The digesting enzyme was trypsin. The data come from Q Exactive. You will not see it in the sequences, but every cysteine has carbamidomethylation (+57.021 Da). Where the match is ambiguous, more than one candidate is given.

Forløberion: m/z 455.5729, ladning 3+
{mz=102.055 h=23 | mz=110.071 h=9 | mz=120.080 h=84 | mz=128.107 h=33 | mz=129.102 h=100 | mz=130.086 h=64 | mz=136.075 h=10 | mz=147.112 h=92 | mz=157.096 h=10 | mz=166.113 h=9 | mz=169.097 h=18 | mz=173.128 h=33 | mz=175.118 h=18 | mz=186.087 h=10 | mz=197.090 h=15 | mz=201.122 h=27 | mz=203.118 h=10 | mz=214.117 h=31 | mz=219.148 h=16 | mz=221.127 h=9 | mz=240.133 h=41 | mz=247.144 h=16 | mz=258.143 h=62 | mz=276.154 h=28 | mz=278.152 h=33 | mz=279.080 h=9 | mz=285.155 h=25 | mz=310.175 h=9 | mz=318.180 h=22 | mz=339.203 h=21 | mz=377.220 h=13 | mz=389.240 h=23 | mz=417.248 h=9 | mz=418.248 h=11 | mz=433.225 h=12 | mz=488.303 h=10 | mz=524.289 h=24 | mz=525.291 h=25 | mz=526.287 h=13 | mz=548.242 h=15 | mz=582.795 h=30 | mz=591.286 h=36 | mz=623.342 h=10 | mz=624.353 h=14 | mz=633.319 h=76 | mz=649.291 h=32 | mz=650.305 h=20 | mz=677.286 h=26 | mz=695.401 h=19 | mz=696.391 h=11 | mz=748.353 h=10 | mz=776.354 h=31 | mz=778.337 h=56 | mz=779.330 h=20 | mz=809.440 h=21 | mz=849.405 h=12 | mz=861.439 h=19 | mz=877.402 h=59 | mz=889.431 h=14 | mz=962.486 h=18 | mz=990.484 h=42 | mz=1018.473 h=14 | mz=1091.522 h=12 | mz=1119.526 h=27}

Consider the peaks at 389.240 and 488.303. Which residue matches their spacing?
They sit 99.063 apart, and that matches valine (V) (residue mass 99.068).

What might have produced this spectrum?
VTFREDEVLEK (prob. 0.99)

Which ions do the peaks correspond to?
147.112: y(1)+ | 276.154: y(2)+ | 389.240: y(3)+ | 488.303: y(4)+ | 582.795: y(9)++ | 633.319: y(10)++ | 201.122: b(2)+ | 748.353: b(6)+ | 877.402: b(7)+ | 129.102: y(1)-H2O+ | 130.086: y(1)-NH3+ | 258.143: y(2)-H2O+ | 173.128: a(2)+ | 849.405: a(7)+ | 548.242: int. FRED | 102.055: imm. E | 120.080: imm. F

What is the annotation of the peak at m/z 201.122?
The ion at m/z 201.122 is b(2)+, corresponding to the first 2 residues (VT), charge 1+.

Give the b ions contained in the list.
b2, b6 and b7.

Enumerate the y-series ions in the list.
y1, y2, y3, y4, y9 and y10.

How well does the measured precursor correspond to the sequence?
m/z calculated: 455.5734. Resulting error: -1.1 ppm.